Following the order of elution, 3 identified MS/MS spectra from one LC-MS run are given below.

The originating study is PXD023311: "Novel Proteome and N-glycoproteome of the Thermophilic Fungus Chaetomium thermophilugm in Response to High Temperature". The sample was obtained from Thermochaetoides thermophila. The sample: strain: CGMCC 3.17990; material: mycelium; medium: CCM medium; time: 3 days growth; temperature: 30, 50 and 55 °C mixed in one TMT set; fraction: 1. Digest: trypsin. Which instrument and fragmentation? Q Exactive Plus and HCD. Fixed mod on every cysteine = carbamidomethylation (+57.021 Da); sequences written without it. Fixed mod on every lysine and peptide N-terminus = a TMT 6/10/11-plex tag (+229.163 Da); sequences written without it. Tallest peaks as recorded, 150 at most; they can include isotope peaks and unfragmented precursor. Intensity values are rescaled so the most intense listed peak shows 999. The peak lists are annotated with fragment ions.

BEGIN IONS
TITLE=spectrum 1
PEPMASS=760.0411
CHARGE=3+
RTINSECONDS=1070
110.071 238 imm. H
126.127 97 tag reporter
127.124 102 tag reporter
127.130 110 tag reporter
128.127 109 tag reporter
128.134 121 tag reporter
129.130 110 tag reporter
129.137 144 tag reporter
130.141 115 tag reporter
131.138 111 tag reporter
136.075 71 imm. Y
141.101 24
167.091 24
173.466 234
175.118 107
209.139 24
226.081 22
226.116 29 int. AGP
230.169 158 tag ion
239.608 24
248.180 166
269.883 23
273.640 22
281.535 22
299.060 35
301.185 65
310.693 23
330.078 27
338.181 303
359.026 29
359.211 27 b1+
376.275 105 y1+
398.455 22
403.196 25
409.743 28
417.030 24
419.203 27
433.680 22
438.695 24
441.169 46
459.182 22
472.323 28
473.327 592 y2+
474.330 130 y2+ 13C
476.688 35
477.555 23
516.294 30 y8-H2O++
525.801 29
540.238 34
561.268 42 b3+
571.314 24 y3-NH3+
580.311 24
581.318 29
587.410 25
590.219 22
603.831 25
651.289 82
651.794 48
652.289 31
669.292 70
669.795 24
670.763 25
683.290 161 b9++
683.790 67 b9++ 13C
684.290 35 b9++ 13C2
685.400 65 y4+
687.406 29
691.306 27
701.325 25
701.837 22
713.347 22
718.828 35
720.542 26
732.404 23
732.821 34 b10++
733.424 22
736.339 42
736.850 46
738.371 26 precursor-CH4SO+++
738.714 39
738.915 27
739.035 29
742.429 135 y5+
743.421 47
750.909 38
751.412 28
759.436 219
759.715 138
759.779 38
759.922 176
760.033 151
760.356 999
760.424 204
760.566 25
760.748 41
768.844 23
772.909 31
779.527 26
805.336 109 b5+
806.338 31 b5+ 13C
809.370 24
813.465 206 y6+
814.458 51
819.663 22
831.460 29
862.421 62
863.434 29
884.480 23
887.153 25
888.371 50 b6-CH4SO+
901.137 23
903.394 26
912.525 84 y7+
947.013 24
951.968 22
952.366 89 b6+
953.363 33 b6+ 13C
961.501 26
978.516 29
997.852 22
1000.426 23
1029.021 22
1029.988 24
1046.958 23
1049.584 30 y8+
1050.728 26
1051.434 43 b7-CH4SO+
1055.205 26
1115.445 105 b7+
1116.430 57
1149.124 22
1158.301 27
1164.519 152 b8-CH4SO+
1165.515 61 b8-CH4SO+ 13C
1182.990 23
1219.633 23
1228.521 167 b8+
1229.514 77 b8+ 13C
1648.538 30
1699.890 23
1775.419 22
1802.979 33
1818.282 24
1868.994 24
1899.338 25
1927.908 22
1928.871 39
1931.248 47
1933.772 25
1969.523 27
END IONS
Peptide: ESDEDM(ox)YLHVAGPDPK at M+1 [99%]

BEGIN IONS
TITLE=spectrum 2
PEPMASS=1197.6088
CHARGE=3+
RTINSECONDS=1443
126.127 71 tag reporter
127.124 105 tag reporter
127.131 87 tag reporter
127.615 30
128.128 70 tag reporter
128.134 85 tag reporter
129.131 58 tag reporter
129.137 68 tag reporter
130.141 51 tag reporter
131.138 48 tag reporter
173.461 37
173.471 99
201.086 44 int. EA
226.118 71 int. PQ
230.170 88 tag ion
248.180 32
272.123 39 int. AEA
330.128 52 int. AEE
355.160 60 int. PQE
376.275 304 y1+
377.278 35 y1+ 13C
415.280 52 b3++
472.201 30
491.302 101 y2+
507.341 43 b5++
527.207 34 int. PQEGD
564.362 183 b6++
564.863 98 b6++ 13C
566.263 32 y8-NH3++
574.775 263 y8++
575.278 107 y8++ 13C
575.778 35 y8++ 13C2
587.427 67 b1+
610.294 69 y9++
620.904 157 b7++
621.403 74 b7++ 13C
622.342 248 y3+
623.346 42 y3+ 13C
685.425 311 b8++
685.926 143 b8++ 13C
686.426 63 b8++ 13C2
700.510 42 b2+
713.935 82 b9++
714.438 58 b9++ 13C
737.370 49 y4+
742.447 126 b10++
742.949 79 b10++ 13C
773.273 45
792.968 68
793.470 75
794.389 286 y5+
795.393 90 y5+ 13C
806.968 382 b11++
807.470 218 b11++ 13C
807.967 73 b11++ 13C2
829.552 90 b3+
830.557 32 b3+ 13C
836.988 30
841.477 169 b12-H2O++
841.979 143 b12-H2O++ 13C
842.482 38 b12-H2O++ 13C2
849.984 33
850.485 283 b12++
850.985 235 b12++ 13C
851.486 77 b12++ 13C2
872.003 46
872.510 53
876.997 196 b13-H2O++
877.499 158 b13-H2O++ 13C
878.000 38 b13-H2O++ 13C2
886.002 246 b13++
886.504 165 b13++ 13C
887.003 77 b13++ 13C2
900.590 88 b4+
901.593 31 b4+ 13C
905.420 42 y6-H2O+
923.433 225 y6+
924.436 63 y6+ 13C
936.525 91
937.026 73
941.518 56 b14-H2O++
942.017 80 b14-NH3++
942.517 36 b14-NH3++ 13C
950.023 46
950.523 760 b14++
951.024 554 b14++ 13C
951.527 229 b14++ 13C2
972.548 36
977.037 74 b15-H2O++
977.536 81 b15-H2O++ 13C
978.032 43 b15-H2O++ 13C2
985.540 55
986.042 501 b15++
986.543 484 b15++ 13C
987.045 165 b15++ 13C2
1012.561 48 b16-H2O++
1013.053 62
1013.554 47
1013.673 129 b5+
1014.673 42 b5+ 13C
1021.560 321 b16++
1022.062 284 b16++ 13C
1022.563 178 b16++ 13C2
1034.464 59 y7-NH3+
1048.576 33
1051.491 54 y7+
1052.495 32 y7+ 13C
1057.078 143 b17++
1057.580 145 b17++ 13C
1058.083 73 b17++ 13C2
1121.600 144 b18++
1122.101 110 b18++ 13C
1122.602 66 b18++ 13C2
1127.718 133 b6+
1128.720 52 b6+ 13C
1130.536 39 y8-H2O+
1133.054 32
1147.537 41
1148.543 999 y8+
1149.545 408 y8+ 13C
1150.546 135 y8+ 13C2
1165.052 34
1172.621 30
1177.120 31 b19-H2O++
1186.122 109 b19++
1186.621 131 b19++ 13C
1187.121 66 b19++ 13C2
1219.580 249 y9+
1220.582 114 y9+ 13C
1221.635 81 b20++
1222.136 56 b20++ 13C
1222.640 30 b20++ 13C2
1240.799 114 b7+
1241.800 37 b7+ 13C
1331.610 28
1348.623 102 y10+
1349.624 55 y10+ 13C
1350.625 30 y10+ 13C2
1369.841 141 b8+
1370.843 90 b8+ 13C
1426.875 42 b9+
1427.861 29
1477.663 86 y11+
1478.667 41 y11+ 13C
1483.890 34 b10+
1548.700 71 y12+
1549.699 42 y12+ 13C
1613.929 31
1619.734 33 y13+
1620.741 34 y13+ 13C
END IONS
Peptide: KLEALNLEGGESAEAAAEEAPQEGDMDK at M+1 [99%]

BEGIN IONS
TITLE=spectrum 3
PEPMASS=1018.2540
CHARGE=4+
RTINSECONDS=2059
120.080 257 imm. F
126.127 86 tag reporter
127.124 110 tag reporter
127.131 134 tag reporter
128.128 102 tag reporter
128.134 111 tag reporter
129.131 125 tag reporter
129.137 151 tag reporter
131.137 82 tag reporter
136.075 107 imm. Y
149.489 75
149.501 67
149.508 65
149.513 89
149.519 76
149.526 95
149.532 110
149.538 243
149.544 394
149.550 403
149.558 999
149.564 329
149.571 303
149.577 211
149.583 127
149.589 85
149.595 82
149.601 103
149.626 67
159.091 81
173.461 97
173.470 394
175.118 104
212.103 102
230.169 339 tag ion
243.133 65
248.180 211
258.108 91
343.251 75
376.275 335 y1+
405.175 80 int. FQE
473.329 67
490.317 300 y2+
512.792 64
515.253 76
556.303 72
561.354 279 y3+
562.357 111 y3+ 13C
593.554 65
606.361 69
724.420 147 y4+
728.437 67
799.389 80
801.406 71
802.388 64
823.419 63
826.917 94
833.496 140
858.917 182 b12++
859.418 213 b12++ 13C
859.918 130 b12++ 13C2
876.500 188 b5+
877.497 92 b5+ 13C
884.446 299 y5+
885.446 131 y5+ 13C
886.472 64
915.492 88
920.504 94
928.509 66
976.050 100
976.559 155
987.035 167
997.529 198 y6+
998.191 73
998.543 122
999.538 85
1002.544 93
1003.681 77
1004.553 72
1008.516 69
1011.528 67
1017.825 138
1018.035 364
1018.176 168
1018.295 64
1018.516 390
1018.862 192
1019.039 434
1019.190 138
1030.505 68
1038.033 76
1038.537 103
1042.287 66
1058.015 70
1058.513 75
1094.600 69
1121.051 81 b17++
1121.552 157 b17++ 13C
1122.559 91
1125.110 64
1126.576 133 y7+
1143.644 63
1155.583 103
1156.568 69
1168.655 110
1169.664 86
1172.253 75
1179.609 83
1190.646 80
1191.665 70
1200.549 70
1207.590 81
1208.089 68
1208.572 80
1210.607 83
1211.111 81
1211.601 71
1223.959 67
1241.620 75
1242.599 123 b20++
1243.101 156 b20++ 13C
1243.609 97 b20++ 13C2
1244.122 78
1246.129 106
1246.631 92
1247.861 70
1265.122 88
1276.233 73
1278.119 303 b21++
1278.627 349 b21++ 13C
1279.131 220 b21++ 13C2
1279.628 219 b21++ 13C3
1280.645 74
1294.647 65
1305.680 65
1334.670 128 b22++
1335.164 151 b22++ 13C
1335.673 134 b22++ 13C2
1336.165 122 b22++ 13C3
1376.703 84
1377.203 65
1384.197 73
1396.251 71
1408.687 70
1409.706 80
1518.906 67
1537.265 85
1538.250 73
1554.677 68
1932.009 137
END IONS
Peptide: YQLELFSMM(ox)N(deam)GRPPTTQTAAAIFQEICYANK at M+1 [90%]